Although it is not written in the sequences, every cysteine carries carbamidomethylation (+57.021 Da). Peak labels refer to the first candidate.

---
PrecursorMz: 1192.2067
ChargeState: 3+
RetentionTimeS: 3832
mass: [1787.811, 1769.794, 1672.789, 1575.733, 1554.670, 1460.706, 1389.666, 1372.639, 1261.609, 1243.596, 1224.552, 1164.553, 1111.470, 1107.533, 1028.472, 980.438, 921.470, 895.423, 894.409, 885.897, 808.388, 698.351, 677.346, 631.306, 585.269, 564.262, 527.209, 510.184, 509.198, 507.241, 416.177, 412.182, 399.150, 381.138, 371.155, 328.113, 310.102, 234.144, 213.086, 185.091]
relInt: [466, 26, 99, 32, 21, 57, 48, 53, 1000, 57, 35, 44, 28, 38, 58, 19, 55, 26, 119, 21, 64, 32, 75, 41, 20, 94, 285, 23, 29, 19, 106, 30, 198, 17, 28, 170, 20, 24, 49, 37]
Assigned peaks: [(1460.706, "y12"), (894.409, "y15^2+"), (1787.811, "b16"), (885.897, "y15-NH3^2+"), (1769.794, "b16-H2O")]
Candidates:
#1 IPVAACPQFPDCASCLQAQDPLCGWCVLQGR (tentative)
Observed mass: 3573.598 Da

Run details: The analysed material came from Homo sapiens. The sample: material: retinal pigment epithelium, organelle-enriched fraction; clinical group: early AMD (Minnesota Grading System stage 2). The digestion used trypsin. Spectra were acquired on Orbitrap Fusion Lumos.